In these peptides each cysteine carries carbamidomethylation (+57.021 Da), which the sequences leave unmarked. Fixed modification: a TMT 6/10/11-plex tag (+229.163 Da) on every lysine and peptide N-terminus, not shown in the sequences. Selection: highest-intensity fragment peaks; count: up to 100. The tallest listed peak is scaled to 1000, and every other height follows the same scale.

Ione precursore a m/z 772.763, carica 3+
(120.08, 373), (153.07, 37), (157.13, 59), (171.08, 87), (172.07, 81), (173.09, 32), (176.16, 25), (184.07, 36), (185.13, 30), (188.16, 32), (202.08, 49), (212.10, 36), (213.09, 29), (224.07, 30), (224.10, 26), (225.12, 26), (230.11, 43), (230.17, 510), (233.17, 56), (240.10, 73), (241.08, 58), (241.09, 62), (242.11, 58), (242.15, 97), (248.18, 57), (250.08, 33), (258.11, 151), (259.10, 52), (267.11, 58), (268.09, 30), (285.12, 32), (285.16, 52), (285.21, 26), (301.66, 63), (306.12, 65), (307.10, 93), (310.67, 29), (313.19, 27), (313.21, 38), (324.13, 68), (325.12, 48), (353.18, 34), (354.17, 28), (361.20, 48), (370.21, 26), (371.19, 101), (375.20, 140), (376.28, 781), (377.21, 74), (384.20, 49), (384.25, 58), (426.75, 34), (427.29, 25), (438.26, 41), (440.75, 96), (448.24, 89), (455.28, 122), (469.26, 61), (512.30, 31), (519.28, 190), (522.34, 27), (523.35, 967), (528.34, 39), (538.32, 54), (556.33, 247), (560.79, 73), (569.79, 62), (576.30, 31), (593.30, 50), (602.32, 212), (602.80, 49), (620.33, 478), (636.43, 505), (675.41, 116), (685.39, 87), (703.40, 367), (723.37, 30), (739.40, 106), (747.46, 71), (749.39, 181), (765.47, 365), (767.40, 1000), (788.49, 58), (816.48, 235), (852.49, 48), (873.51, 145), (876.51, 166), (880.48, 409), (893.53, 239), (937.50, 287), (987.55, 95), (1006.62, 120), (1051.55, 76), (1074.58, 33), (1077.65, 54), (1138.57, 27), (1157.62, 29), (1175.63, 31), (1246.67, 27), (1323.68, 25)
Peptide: M[Oxidation]AATFIGNSTAIQELFK
Conf.: likely
Other possibilities: MSATFIGNSTAIQELFK (unlikely)
Peak identities (first sequence):
376.28,y1+
523.35,y2+
636.43,y3+
765.47,y4+
893.53,y5+
1006.62,y6+
1077.65,y7+
377.21,b1+
448.24,b2+
519.28,b3+
620.33,b4+
767.40,b5+
880.48,b6+
937.50,b7+
1051.55,b8+
747.46,y4-H2O+
876.51,y5-NH3+
438.26,y5-H2O++
384.25,b2-CH4SO+
455.28,b3-CH4SO+
556.33,b4-CH4SO+
602.32,b4-H2O+
703.40,b5-CH4SO+
749.39,b5-H2O+
816.48,b6-CH4SO+
873.51,b7-CH4SO+
987.55,b8-CH4SO+
1074.58,b9-CH4SO+
1175.63,b10-CH4SO+
1246.67,b11-CH4SO+
739.40,a5+
852.49,a6+
157.13,AI-CO internal
172.07,GN internal
173.09,AT internal
184.07,NS-H2O internal
185.13,AI internal
202.08,NS internal
230.11,QE-CO internal
240.10,QE-H2O internal
241.09,GNS-H2O internal
242.15,IQ internal
258.11,QE internal
259.10,GNS internal
285.16,IGN internal
313.19,AIQ internal
353.18,IQE-H2O internal
371.19,IQE internal
120.08,immonium F
230.17,cleaved tag

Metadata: This one is from Mus musculus. Recorded for this sample: material: spinal cord, Triton X-100 insoluble fraction; extract: 0.5% Triton X-100 insoluble fraction. The sample was digested using trypsin. Source instrument: Orbitrap Fusion Lumos.